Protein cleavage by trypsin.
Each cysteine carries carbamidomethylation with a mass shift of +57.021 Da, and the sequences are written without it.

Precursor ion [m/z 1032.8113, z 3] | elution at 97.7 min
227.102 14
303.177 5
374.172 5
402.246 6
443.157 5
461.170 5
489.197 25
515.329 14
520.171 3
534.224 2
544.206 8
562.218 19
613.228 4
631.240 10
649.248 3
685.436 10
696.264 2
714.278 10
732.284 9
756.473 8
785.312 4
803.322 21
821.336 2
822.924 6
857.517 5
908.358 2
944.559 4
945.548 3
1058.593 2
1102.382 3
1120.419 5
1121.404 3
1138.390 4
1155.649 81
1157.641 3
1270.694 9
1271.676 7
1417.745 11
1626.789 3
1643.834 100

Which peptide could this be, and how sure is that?
[-17.0265]-QTTM[+15.9949]TSTASDDMAIPEFDPNSTAGILVQR
Estimated confidence: 99%

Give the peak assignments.
303.177 y2+; 402.246 y3+; 515.329 y4+; 685.436 y6+; 756.473 y7+; 857.517 y8+; 944.559 y9+; 1058.593 y10+; 1155.649 y11+; 1417.745 y13+; 1643.834 y15+; 461.170 b4+; 562.218 b5+; 649.248 b6+; 821.336 b8+; 908.358 b9+; 443.157 b4-H2O+; 544.206 b5-H2O+; 631.240 b6-H2O+; 732.284 b7-H2O+; 803.322 b8-H2O+; 1120.419 b11-H2O+; 1121.404 b11-NH3+; 534.224 a5+; 227.102 internal PE; 374.172 internal PEF; 489.197 internal PEFD

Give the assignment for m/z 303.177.
m/z: 303.177 | Ion: y2+ | Description: the last 2 residues (QR), charge 1+

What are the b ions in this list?
b4, b5, b6, b8 and b9.

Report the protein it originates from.
PH domain-containing protein (SMACR_06313, A0A8S9A2Y7), residues 12 to 40.